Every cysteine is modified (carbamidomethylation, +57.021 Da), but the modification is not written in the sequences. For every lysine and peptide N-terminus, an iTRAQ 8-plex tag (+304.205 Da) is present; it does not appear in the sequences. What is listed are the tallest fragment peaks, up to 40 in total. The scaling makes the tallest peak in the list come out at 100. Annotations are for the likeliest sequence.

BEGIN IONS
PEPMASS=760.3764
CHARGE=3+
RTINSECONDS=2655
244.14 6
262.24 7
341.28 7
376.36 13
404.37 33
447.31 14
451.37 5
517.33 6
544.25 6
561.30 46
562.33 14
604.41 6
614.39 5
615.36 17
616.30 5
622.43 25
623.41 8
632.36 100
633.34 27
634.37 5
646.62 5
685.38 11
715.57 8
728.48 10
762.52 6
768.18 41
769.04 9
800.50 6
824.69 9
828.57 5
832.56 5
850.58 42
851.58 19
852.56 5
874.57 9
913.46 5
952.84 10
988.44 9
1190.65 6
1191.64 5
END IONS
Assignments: 244.14 is y2-H2O, 262.24 is y2, 376.36 is y3 or a1, 404.37 is b1, 447.31 is y4, 544.25 is y5-NH3, 561.30 is y5, 562.33 is y5 isotope, 604.41 is b2-H2O, 614.39 is y6-H2O, 615.36 is y6-NH3, 616.30 is y6-NH3 isotope, 622.43 is b2, 623.41 is b2 isotope, 632.36 is y6, 633.34 is y6 isotope, 646.62 is b8++, 715.57 is y13++, 728.48 is y7-NH3, 768.18 is b10++, 824.69 is b11++, 832.56 is b4-H2O, 850.58 is b4, 851.58 is b4 isotope, 874.57 is y8, 952.84 is b14++, 988.44 is y9, 1190.65 is b7, 1191.64 is b7 isotope
Match: VW(diox)LDPNETNEIANANSR (0.90)
Elemental formula: C89[13C]7H151N28[15N]O35 | Theoretical neutral mass: 2278.1133 Da | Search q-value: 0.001 | Observed mass: 2278.107 Da | Order taken from the database: L3-D4, P5-E7, S16-R17

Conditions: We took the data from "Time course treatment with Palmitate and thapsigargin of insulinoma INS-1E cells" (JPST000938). The origin of the sample is Rattus rattus. Sample details: material: INS-1E insulinoma cells; strain: INS-1E. The digest was prepared with trypsin. Instrument: LTQ Orbitrap Velos (fragmentation by CID). Fragment masses are of low resolution, good to about 0.5 m/z.